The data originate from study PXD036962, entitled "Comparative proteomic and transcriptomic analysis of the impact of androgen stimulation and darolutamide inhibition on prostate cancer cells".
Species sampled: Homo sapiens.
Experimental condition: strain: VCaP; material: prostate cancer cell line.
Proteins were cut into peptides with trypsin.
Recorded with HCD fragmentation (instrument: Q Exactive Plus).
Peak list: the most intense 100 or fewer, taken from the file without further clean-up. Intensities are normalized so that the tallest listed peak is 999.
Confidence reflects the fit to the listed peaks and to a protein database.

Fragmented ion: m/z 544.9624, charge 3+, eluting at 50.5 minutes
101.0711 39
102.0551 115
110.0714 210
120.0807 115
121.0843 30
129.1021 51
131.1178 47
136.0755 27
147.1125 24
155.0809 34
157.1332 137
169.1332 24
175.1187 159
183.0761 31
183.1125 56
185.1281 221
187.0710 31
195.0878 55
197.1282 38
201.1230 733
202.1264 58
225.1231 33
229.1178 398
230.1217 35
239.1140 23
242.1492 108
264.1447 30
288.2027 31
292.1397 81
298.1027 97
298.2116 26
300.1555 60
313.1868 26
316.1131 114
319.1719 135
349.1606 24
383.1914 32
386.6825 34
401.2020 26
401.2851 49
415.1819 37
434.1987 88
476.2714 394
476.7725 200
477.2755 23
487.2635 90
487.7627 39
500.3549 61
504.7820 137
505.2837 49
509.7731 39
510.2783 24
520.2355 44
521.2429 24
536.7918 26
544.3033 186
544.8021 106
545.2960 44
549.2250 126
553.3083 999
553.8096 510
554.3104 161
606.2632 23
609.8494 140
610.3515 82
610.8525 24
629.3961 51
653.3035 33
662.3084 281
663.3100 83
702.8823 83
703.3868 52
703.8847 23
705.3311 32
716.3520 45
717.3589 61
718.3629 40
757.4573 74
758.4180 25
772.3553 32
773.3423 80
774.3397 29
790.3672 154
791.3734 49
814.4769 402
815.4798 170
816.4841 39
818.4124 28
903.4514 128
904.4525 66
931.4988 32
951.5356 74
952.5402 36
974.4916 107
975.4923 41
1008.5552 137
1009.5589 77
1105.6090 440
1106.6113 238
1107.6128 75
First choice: VEADIPGHGQEVLIR
Confidence in the match: 0.99
PTMs: none
Elemental formula: C71H117N21O23
Calculated monoisotopic mass: 1631.8631 Da
Mass error: +1.4 ppm
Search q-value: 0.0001
Measured neutral mass: 1631.865 Da
Fragment assignments: 101.0711 = imm(Q), 102.0551 = imm(E), 110.0714 = imm(H), 155.0809 = int PG, 175.1187 = y_1, 187.0710 = int AD, 195.0878 = int GH, 201.1230 = a_2, 202.1264 = a_2+i, 229.1178 = b_2, 230.1217 = b_2+i, 288.2027 = y_2, 292.1397 = int PGH, 298.1027 = int EAD-H2O, 300.1555 = b_3, 316.1131 = int EAD, 349.1606 = int PGHG, 383.1914 = int DIPG, 401.2020 = b_8-H2O²⁺, 401.2851 = y_3, 415.1819 = b_4, 476.2714 = y_8²⁺, 476.7725 = y_8²⁺+i, 477.2755 = y_8²⁺+2i, 500.3549 = y_4, 504.7820 = y_9²⁺, 505.2837 = y_9²⁺+i, 553.3083 = y_10²⁺, 553.8096 = y_10²⁺+i, 554.3104 = y_10²⁺+2i, 606.2632 = int PGHGQE, 609.8494 = y_11²⁺, 610.3515 = y_11²⁺+i, 610.8525 = y_11²⁺+2i, 629.3961 = y_5, 702.8823 = y_13²⁺, 703.3868 = y_13²⁺+i, 703.8847 = y_13²⁺+2i, 757.4573 = y_6, 814.4769 = y_7, 815.4798 = y_7+i, 816.4841 = y_7+2i, 951.5356 = y_8, 952.5402 = y_8+i, 1008.5552 = y_9, 1009.5589 = y_9+i, 1105.6090 = y_10, 1106.6113 = y_10+i, 1107.6128 = y_10+2i